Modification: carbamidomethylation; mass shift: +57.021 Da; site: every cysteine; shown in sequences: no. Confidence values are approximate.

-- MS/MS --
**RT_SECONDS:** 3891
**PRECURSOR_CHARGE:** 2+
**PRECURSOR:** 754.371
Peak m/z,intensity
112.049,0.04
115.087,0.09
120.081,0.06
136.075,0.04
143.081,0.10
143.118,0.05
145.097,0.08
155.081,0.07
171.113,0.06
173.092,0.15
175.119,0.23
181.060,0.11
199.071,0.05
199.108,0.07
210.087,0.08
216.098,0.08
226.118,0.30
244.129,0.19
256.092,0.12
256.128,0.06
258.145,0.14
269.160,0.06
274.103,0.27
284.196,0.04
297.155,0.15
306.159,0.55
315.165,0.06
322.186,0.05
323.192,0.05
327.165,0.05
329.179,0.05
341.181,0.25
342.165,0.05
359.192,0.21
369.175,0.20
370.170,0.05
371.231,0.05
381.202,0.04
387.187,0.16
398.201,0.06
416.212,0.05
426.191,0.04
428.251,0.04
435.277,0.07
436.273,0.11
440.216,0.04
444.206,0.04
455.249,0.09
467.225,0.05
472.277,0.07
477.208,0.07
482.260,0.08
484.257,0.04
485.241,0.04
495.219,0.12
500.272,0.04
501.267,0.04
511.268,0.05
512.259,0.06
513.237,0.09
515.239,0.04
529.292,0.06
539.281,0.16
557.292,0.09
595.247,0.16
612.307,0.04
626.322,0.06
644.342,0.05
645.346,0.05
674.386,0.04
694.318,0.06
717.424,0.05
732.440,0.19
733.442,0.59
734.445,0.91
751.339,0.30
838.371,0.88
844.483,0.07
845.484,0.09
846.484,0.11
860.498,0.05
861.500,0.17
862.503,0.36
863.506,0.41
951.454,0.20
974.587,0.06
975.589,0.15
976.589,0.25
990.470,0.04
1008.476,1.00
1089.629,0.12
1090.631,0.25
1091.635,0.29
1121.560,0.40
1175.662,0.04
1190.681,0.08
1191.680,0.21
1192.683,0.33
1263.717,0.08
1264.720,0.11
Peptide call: ESGLLGISGVSSDMR, 99%
Mods: none | Molecular formula: C61H106N18O24S | Calculated mass: 1506.7348 Da | Backbone bonds with an ion: 10 of 14 | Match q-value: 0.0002 | From protein: Acetate kinase (ackA, D8DU70) | Precursor neutral mass: 1506.727 Da | Residues the ladder does not order: E1-G3, S11-D13
Ions assigned:
175.12	y1
306.16	y2
595.25	y5
694.32	y6
751.34	y7
838.37	y8
951.45	y9
1008.48	y10
1121.56	y11
274.10	b3
387.19	b4
500.27	b5
557.29	b6
467.23	y9-H2O²⁺
990.47	y10-H2O
199.07	b2-H2O
256.09	b3-H2O
369.18	b4-H2O
482.26	b5-H2O
539.28	b6-H2O
359.19	a4
472.28	a5
226.12	internal SGV-H2O
244.13	internal SGV
258.15	internal SGL
284.20	internal GLL
315.17	internal GISG
371.23	internal SGLL

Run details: The sample under study is from Segatella baroniae B14. Recorded for this sample: strain: B14; material: cells; medium: M2-B. The peptides come from proteins digested with trypsin. Note that the data were acquired on Q Exactive HF with HCD fragmentation.